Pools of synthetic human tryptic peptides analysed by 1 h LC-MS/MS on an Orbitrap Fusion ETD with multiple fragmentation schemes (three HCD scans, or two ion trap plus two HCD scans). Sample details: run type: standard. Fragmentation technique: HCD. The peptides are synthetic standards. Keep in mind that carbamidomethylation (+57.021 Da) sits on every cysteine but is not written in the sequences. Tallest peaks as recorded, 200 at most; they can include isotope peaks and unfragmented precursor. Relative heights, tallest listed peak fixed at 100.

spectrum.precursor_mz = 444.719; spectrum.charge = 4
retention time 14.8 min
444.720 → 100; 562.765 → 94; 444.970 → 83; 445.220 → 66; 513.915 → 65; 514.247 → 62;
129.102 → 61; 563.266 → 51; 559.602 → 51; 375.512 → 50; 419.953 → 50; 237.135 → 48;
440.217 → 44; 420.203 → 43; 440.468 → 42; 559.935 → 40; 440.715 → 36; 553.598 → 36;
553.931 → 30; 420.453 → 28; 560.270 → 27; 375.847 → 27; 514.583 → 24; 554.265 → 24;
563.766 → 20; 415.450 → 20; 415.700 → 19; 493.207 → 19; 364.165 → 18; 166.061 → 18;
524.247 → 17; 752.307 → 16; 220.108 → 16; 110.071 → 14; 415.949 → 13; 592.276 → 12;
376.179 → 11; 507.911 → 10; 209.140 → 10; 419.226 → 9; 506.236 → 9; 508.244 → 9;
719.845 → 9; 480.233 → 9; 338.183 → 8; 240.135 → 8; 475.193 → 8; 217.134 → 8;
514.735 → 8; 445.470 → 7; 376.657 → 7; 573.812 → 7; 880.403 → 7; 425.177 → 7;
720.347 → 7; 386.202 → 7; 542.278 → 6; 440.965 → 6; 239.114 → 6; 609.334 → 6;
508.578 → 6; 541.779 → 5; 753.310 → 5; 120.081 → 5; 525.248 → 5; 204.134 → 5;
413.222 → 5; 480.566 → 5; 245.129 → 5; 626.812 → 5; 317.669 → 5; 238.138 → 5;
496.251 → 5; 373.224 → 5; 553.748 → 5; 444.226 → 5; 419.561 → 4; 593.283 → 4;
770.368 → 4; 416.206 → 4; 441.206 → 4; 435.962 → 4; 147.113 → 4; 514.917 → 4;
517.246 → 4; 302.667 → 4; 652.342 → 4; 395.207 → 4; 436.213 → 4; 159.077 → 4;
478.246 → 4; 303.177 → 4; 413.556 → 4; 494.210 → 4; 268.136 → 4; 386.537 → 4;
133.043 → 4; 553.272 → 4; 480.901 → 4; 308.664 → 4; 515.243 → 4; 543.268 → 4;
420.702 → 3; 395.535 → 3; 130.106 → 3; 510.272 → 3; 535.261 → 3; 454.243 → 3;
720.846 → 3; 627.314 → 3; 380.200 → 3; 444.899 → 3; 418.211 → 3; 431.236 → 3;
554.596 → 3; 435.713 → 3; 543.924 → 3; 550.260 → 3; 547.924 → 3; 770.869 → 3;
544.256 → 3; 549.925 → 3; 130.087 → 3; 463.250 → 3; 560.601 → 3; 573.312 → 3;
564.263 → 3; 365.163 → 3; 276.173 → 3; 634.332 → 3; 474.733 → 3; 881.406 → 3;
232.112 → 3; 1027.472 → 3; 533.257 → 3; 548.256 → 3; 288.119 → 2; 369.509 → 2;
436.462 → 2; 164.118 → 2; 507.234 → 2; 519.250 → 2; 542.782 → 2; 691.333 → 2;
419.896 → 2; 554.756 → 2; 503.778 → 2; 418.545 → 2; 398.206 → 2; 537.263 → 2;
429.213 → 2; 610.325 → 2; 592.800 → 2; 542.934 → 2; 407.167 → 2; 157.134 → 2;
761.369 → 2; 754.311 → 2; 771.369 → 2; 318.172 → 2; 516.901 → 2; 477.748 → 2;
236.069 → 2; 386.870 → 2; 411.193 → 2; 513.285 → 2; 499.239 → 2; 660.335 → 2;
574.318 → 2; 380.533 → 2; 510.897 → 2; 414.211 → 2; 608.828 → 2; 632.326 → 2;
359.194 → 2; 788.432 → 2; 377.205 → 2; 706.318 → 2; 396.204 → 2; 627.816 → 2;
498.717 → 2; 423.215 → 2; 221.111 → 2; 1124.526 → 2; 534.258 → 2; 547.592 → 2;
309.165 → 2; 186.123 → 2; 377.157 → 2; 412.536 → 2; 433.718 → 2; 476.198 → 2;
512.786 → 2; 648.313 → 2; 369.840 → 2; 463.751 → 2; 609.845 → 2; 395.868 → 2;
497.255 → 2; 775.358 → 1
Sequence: VHTGEKPFKCVECGK (confidence 99%)
PTMs: only the fixed ones
Calculated mass: 1774.8495 Da
Bonds covered: 14 of 14
Annotation: 110.07 = immonium H, 120.08 = immonium F, 129.10 = y1-H2O, 130.09 = y1-NH3, 130.11 = y1-H2O iso1, 133.04 = immonium C(cam), 147.11 = y1, 159.08 = int(TG), 186.12 = y2-H2O, 204.13 = y2, 209.14 = a2, 217.13 = int(PF-CO), 237.14 = b2, 238.14 = b2 iso1, 239.11 = int(HT), 245.13 = int(PF), 276.17 = int(FK), 288.12 = int(TGE), 317.67 = b6-H2O²⁺, 318.17 = b6-H2O²⁺ iso1, 338.18 = b3, 364.17 = y3, 373.22 = int(KPF), 375.51 = y9³⁺, 375.85 = y9³⁺ iso1, 376.18 = y9³⁺ iso2, 376.66 = y6²⁺, 377.16 = y6²⁺ iso1, 395.21 = b4, 395.54 = b10³⁺, 395.87 = b10³⁺ iso1, 396.20 = b10³⁺ iso2, 418.21 = y10³⁺, 418.55 = y10³⁺ iso1, 419.95 = y14⁴⁺, 420.20 = y14⁴⁺ iso1, 420.45 = y14⁴⁺ iso2, 420.70 = y14⁴⁺ iso3, 425.18 = int(HTGE), 440.22 = precursor-H2O⁴⁺, 440.47 = precursor-NH3⁴⁺, 440.72 = precursor-NH3⁴⁺ iso1, 440.97 = precursor-NH3⁴⁺ iso2, 444.72 = precursor⁴⁺, 444.97 = precursor⁴⁺ iso1, 445.22 = precursor⁴⁺ iso2, 445.47 = precursor⁴⁺ iso3, 475.19 = y4-H2O, 476.20 = y4-H2O iso1, 480.23 = y12³⁺, 480.57 = y12³⁺ iso1, 480.90 = y12³⁺ iso2, 493.21 = y4, 494.21 = y4 iso1, 496.25 = a5, 497.26 = a5 iso1, 503.78 = b9-H2O²⁺, 506.24 = b5-H2O, 512.79 = b9²⁺, 513.29 = b9²⁺ iso1, 513.92 = y13³⁺, 514.25 = y13³⁺ iso1, 514.58 = y13³⁺ iso2, 514.92 = y13³⁺ iso3, 517.25 = int(KCVE), 524.25 = b5, 525.25 = b5 iso1, 533.26 = int(PFKC), 534.26 = int(PFKC) iso1, 543.92 = b14³⁺, 544.26 = b14³⁺ iso1, 559.60 = y14³⁺, 559.94 = y14³⁺ iso1, 560.27 = y14³⁺ iso2, 560.60 = y14³⁺ iso3, 562.77 = y9²⁺, 563.27 = y9²⁺ iso1, 563.77 = y9²⁺ iso2, 564.26 = y9²⁺ iso3, 592.28 = y5, 592.80 = b10²⁺, 593.28 = y5 iso1, 626.81 = y10²⁺, 627.31 = y10²⁺ iso1, 627.82 = y10²⁺ iso2, 632.33 = int(PFKCV), 634.33 = b6-H2O, 652.34 = b6, 691.33 = y11²⁺, 719.85 = y12²⁺, 720.35 = y12²⁺ iso1, 720.85 = y12²⁺ iso2, 752.31 = y6, 753.31 = y6 iso1, 754.31 = y6 iso2, 761.37 = y13-H2O²⁺, 770.37 = y13²⁺, 770.87 = y13²⁺ iso1, 771.37 = y13²⁺ iso2, 880.40 = y7, 881.41 = y7 iso1, 1027.47 = y8, 1124.53 = y9